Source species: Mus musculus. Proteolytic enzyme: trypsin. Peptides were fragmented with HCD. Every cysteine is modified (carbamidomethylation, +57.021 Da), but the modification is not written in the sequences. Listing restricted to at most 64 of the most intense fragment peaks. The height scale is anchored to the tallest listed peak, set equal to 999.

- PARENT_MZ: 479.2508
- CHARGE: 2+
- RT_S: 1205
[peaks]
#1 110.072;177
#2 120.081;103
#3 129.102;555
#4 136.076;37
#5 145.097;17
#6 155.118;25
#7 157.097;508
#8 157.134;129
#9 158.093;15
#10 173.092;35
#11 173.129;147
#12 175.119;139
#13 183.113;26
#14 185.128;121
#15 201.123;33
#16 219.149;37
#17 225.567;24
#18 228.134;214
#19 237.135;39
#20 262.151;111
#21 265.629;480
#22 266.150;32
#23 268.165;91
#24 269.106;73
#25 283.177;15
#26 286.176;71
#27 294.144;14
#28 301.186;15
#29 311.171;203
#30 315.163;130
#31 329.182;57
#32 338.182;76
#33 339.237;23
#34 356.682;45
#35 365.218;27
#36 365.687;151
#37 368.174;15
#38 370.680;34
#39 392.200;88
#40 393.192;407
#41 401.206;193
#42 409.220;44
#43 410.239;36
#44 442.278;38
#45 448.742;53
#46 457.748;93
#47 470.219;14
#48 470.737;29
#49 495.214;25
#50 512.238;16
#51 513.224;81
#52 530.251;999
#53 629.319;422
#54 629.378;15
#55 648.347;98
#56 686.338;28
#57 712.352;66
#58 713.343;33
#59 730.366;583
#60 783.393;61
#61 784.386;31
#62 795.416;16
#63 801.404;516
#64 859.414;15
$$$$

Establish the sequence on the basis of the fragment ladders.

Taking the precursor at m/z 479.2508 with its charge of 2+, we get a neutral mass of 956.487 Da.

y series, C-terminal end first, starting from the mass of water plus a proton (19.018):
y1 175.119: +156.101 = R
y2 262.151: +87.032 = S
y3 393.192: +131.041 = M
y4 530.251: +137.059 = H
y5 629.319: +99.068 = V
y6 730.366: +101.047 = T
y7 801.404: +71.038 = A
MH+ exceeds the last y ion by 156.09, corresponding to a gap consistent with R, or G + V

b fragments, read from the N-terminus, starting with one proton (1.007):
b? 157.097: +156.090 = a gap consistent with R, or G + V
b? 228.134: +71.037 = A
b? 329.182: +101.048 = T

Together the steps give {156.090}ATVHMSR, with each open stretch written as its mass.

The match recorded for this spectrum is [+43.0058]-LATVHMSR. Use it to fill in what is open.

[+43.0058]-L weighs 156.090, for the gap of 156.090.
The peptide's calculated mass is 956.486 Da.

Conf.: 85%
Fragment assignments: y1 +R (175.119), y2 +S (262.151), y3 +M (393.192), y4 +H (530.251), y4^2 (265.629), y5 +V (629.319), y5^2 (315.163), y6 +T (730.366), y6^2 (365.687), y7 +A (801.404), y7^2 (401.206), b1 +[+43.0058]-L (157.097), b2 +A (228.134), b3 +T (329.182), y1-NH3 (158.093), y4-H2O (512.238), y4-NH3 (513.224), y6-H2O (712.352), y6-NH3 (713.343), y6-H2O^2 (356.682), b3-H2O (311.171), b4-H2O (410.239), a1 (129.102), a3 (301.186), p-NH3^2 (470.737), int AT-CO (145.097), int AT (173.092), int TV-CO (173.129), int TV-H2O (183.113), int TV (201.123), int VH (237.135), int HM (269.106), int TVH (338.182), int VHM (368.174), int ATVH (409.220), imm(H) (110.072)